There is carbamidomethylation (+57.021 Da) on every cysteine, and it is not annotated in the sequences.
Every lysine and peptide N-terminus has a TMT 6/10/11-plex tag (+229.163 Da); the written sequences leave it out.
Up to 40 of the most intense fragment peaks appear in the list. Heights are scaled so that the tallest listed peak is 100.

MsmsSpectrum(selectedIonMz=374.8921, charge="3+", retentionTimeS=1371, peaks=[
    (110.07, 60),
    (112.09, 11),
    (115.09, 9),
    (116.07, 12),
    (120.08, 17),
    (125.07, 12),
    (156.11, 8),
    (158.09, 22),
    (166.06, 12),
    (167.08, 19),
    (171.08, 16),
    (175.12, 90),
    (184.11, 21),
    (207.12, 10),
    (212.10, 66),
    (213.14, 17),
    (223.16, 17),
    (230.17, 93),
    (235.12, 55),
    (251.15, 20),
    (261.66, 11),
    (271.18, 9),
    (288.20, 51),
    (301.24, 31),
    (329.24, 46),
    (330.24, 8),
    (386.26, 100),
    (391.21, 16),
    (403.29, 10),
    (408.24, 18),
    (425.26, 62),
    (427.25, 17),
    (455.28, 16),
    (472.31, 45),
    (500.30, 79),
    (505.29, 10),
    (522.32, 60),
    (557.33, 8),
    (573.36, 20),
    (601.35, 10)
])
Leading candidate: VGNTPHLR
P(correct): 99%
Modified residues: only the fixed ones
Formula: C46[13C]4H84N15[15N]O13
Monoisotopic mass: 1121.6508 Da
Precursor mass error: +3.2 ppm
Explained intensity: 78%
From protein: Titin (Ttn, A2ASS6)
Position in protein: 7210-7217
Taxon: Mus musculus
Observed mass: 1121.654 Da
What each peak is:
386.26 b(2)
230.17 cleaved tag
175.12 y(1)
500.30 b(3)
425.26 y(3)
522.32 y(4)
110.07 immonium H
235.12 internal-PH
288.20 y(2)
329.24 b(1)
472.31 a(3)
301.24 a(1)
158.09 y(1)-NH3
573.36 a(4)
251.15 internal-HL
408.24 y(3)-NH3
213.14 y(3)²⁺
223.16 internal-HL-CO
261.66 y(4)²⁺
112.09 immonium R-NH3
207.12 internal-PH-CO
505.29 y(4)-NH3
601.35 b(4)
271.18 y(2)-NH3

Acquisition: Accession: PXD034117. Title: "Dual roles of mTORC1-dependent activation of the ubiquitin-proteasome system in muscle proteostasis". The sample derives from Mus musculus. Conditions of this sample: material: skeletal muscle. Enzyme: trypsin. Data acquired on Q Exactive HF.